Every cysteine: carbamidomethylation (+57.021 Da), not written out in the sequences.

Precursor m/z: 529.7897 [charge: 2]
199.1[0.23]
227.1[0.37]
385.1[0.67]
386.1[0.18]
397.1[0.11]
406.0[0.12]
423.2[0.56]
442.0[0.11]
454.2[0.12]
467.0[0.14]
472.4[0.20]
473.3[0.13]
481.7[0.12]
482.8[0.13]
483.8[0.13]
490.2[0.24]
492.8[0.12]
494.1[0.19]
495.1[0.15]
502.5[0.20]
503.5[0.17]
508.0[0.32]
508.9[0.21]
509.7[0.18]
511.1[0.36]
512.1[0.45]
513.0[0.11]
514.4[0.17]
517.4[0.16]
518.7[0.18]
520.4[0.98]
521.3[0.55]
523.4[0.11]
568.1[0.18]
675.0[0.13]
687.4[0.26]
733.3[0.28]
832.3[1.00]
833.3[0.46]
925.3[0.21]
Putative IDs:
- IIVADVGDEK (confidence 0.99)
Modified residues: none | Theoretical neutral mass: 1057.5655 Da | Bond coverage: 4 of 9 | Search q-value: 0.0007 | Observed mass: 1057.565 Da | Order not fixed by the main ion series: V6-K10
Explained peaks:
199.1[0.23] (a2)
227.1[0.37] (b2)
385.1[0.67] (?)
386.1[0.18] (?)
397.1[0.11] (b4)
406.0[0.12] (?)
423.2[0.56] (?)
442.0[0.11] (?)
454.2[0.12] (?)
467.0[0.14] (?)
472.4[0.20] (?)
473.3[0.13] (?)
481.7[0.12] (?)
482.8[0.13] (?)
483.8[0.13] (?)
490.2[0.24] (?)
492.8[0.12] (?)
494.1[0.19] (b5-H2O)
495.1[0.15] (?)
502.5[0.20] (?)
503.5[0.17] (?)
508.0[0.32] (?)
508.9[0.21] (?)
509.7[0.18] (?)
511.1[0.36] (?)
512.1[0.45] (b5)
513.0[0.11] (b5+i)
514.4[0.17] (?)
517.4[0.16] (?)
518.7[0.18] (?)
520.4[0.98] (precursor-H2O²⁺)
521.3[0.55] (?)
523.4[0.11] (?)
568.1[0.18] (?)
675.0[0.13] (?)
687.4[0.26] (?)
733.3[0.28] (y7)
832.3[1.00] (y8)
833.3[0.46] (y8+i)
925.3[0.21] (?)

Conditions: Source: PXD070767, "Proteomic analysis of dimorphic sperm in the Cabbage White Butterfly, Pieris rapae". Sample: Pieris rapae rapae. Conditions of this sample: health: wild-caught adult male. Peptides were produced with trypsin as the protease. The peptide ions were fragmented by CID; the mass spectrometer was Orbitrap Fusion Lumos. Low-resolution MS/MS; allow 0.5 m/z on fragment masses.